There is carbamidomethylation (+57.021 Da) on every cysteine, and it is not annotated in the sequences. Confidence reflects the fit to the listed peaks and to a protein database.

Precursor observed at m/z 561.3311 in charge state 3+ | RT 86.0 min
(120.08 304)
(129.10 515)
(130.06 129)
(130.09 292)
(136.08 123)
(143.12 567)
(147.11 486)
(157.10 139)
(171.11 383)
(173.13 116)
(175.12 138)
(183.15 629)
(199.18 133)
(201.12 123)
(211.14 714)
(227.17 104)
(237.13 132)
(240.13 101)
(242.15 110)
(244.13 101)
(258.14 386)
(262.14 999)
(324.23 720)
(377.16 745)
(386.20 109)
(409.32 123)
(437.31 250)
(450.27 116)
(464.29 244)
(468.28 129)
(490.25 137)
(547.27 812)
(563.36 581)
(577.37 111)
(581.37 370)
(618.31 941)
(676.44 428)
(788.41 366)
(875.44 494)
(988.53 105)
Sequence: VGTPILILSGLAGIDDK
Probability correct: 99%
Mods: none
Mass error: +3.1 ppm
Matched intensity: 90%
Backbone bonds with an ion: 13 of 16
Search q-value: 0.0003
Protein: Cell cycle response regulator CtrA (SAMN04488557_0803, A0A1I7MYV6)
Residues: 71-87
Measured neutral mass: 1680.971 Da
Stretches of unproven order: V1-G2, P4-I5, G10-L11
Ions assigned: 147.11 is y1; 262.14 is y2; 377.16 is y3; 490.25 is y4; 547.27 is y5; 618.31 is y6; 788.41 is y8; 875.44 is y9; 988.53 is y10; 157.10 is b2; 258.14 is b3; 468.28 is b5; 581.37 is b6; 130.09 is y1-NH3; 244.13 is y2-H2O; 240.13 is b3-H2O; 450.27 is b5-H2O; 563.36 is b6-H2O; 676.44 is b7-H2O; 129.10 is a2; 143.12 is GL-CO internal; 171.11 is GL internal; 173.13 is LS-CO internal; 183.15 is PI-CO internal; 199.18 is IL-CO internal; 201.12 is LS internal; 211.14 is PI internal; 227.17 is IL internal; 242.15 is GLA internal; 324.23 is PIL internal; 437.31 is PILI internal

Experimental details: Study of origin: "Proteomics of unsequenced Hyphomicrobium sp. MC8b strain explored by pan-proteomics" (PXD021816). This one is from Hyphomicrobium sp. MC8b. Experimental condition: strain: MC8b; material: cells; medium: mineral minimal medium; time: exponential phase; genome: PRJEB40967. Digestion was done with trypsin. The spectra were recorded on Q Exactive HF.